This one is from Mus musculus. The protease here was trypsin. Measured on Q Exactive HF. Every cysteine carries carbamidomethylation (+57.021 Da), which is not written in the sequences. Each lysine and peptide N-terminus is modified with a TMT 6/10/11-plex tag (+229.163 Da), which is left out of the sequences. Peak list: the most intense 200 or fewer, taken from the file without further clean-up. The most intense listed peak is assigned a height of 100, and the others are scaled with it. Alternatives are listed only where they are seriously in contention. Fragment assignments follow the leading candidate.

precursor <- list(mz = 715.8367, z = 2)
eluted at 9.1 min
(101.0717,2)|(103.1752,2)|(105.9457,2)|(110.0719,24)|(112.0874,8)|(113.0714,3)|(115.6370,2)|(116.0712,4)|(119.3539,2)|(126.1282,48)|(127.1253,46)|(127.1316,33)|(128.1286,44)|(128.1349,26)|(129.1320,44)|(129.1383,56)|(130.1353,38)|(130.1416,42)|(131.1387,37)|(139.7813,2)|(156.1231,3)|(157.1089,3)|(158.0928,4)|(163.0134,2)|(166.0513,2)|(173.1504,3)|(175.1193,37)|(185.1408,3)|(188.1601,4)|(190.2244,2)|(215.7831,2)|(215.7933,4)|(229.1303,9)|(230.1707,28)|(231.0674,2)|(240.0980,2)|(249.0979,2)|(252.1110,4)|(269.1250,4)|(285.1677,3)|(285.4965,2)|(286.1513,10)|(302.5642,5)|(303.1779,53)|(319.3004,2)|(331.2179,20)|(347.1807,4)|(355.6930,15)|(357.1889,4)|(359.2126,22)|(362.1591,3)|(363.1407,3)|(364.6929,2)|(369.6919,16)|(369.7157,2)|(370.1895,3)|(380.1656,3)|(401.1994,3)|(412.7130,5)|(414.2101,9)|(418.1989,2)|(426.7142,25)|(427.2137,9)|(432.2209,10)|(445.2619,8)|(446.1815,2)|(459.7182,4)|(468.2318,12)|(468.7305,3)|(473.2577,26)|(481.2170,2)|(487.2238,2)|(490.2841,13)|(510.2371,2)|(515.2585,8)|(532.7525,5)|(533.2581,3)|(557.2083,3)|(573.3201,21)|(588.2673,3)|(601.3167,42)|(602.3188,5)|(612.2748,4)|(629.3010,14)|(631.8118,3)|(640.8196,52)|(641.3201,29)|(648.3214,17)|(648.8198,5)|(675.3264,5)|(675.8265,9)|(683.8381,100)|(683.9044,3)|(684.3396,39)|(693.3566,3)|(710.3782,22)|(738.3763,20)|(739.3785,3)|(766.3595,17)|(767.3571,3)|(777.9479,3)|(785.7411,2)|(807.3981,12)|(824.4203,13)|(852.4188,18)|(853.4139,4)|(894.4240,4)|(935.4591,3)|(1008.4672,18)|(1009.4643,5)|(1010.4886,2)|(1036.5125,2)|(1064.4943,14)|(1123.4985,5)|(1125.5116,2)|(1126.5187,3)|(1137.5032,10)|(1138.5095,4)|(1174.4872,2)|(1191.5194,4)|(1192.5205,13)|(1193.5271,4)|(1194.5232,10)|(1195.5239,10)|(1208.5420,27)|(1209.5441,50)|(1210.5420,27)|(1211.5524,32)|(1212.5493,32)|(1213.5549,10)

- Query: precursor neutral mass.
  With 1.00728 as the proton mass, (m/z − 1.00728) × 2 = 1429.659 Da.

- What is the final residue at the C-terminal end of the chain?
  Arginine (R)

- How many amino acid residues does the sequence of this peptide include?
  The peptide is 9 residues long.

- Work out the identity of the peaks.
  precursor-64(2+) (683.8381) | reporter ion (129.1383) | y2 (303.1779) | reporter ion (126.1282) | reporter ion (127.1253) | reporter ion (129.1320) | reporter ion (128.1286) | reporter ion (130.1416) | b3 (601.3167) | precursor-64(2+) 13C (684.3396) | reporter ion (130.1353) | reporter ion (131.1387) | y1 (175.1193) | reporter ion (127.1316) | cleaved tag (230.1707) | reporter ion (128.1349) | b2 (473.2577) | b5(2+) (426.7142) | imm(H) (110.0719) | b1 (359.2126) | a4 (710.3782) | a3 (573.3201) | b4 (738.3763) | a1 (331.2179) | y8-64 (1008.4672) | b5 (852.4188) | y6-64 (766.3595) | b4(2+) (369.6919) | y5-64 (629.3010) | b7-64 (1064.4943) | a5 (824.4203) | y3 (432.2209) | y2-17 (286.1513) | b5(2+) 13C (427.2137) | y3-18 (414.2101) | imm(R-17) (112.0874) | y4-64 (515.2585) | a2 (445.2619) | y8-64 13C (1009.4643) | b3 13C (602.3188) | y1-17 (158.0928) | y7-64 (894.4240) | y2-18 (285.1677) | b4 13C (739.3785) | b6-64 (935.4591) | y1-18 (157.1089) | y6-64 13C (767.3571) | b5-17(2+) (418.1989) | imm(Q) (101.0717)

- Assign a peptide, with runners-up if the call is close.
  ENQHNM(ox)EQR (99%)